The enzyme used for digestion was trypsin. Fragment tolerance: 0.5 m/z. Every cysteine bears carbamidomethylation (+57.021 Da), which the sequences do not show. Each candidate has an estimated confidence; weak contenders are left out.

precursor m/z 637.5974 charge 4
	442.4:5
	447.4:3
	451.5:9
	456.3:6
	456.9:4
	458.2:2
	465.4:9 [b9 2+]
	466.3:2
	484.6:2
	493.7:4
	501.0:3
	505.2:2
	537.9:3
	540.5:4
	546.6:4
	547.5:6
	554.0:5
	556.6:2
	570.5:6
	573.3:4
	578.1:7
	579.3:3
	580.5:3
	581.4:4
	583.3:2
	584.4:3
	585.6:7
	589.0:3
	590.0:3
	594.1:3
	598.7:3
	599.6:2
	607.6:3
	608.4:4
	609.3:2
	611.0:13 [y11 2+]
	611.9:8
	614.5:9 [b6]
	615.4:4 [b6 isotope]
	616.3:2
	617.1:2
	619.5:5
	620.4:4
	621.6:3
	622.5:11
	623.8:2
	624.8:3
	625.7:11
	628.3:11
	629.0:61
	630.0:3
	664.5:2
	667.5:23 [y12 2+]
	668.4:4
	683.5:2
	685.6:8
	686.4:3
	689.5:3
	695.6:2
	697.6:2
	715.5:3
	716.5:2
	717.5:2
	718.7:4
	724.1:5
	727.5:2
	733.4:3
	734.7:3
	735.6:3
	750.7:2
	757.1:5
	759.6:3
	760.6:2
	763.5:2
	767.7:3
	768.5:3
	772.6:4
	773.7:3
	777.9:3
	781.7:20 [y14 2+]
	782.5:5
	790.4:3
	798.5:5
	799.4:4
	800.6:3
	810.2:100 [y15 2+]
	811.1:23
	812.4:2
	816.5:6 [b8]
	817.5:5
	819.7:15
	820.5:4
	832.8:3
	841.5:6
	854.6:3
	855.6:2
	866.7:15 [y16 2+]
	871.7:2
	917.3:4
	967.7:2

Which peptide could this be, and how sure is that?
SKEIGVTTIGDIINPHIPLESDAK - very strong

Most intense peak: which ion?
The ion y15 2+ gives the peak at m/z 810.2; it corresponds to the last 15 residues (GDIINPHIPLESDAK), charge 2+.

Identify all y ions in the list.
y11, y12, y14, y15 and y16.